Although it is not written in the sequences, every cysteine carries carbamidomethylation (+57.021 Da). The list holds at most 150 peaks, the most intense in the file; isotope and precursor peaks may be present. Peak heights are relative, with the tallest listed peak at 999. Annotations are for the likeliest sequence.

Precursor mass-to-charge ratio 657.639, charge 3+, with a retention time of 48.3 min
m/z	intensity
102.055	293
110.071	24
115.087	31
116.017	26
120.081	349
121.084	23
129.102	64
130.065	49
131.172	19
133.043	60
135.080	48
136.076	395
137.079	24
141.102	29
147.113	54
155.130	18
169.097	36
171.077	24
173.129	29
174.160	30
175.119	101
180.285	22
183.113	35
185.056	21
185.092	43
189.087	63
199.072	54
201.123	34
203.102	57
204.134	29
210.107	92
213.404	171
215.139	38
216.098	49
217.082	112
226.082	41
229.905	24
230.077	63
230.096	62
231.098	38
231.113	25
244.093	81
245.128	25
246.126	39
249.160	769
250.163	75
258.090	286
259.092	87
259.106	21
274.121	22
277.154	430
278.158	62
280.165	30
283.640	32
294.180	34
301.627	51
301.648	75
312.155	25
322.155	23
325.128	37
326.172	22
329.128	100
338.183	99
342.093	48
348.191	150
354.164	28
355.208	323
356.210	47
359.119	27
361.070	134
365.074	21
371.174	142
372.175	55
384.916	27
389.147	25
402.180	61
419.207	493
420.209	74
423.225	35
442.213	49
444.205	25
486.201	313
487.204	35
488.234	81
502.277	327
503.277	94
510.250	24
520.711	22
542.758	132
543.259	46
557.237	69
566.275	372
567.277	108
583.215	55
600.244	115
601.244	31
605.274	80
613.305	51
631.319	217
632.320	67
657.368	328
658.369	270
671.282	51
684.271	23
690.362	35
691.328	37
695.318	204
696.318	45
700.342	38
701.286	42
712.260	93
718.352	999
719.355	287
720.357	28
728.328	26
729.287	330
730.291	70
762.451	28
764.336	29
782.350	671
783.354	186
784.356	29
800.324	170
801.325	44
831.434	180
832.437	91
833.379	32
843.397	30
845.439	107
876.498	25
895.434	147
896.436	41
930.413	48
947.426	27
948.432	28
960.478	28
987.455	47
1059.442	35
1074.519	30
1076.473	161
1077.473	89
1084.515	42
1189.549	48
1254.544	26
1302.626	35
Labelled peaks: 175.12: y_1 +R | 322.16: y_2 +M[Oxidation] | 419.21: y_3 +P | 210.11: y_3^2 | 566.28: y_4 +F | 283.64: y_4^2 | 695.32: y_5 +E | 782.35: y_6 +S | 895.43: y_7 +L | 277.15: b_2 +YI | 348.19: b_3 +A | 605.27: b_5 +PC | 718.35: b_6 +L | 833.38: b_7 +D | 947.43: b_8 +N | 1076.47: b_9 +E | 1189.55: b_10 +L | 355.21: y_3-64 | 402.18: y_3-17 | 502.28: y_4-64 | 631.32: y_5-64 | 764.34: y_6-18 | 831.43: y_7-64 | 960.48: y_8-64 | 1074.52: y_9-64 | 1302.63: y_11-64 | 700.34: b_6-18 | 1059.44: b_9-17 | 249.16: a_2 | 690.36: a_6 | 141.10: internal AP-28 | 169.10: internal AP | 173.13: internal LS-28 | 183.11: internal LS-18 | 189.09: internal SE-28 | 199.07: internal SE-18 | 201.12: internal LS | 216.10: internal NE-28 | 217.08: internal SE | 226.08: internal NE-18 | 230.08: internal DN | 230.10: internal PC-28 | 244.09: internal NE | 245.13: internal FP | 246.13: internal CL-28 | 258.09: internal PC | 274.12: internal CL | 329.13: internal APC | 359.12: internal DNE | 371.17: internal PCL | 389.15: internal CLD | 442.21: internal IAPC | 444.21: internal NELS | 486.20: internal PCLD | 600.24: internal PCLDN | 729.29: internal PCLDNE | 102.06: Imm-E | 120.08: Imm-F | 133.04: Imm-C(cam) | 136.08: Imm-Y | 121.08: Imm-F+i | 137.08: Imm-Y+i | 250.16: a_2+i | 259.09: internal PC+i | 278.16: b_2+i | 356.21: y_3-64+i | 372.18: internal PCL+i | 420.21: y_3+i | 487.20: internal PCLD+i | 503.28: y_4-64+i | 567.28: y_4+i | 601.24: internal PCLDN+i | 632.32: y_5-64+i | 696.32: y_5+i | 719.36: b_6+i | 720.36: b_6+2i | 730.29: internal PCLDNE+i | 783.35: y_6+i | 784.36: y_6+2i | 832.44: y_7-64+i | 896.44: y_7+i | 948.43: b_8+i | 1077.47: b_9+i
Putative IDs:
  YIAPCLDNELSEFPM[Oxidation]R | 99%
Modified residues: oxidation on M15 | Chemical formula: C86H131N21O28S2 | Theoretical neutral mass: 1969.8914 Da | Explained intensity: 76% | Bonds covered: 13 of 15 | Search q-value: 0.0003 | From protein: SPARC (sparc.S, Q7ZXF8) | Protein positions: 148-163 | Taxon: Xenopus laevis | Neutral mass: 1969.895 Da

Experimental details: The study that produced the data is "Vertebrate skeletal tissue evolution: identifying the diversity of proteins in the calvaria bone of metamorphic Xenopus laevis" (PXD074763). Derived from Xenopus laevis. enzyme=trypsin. How were the spectra acquired? On Q Exactive HF-X, using HCD.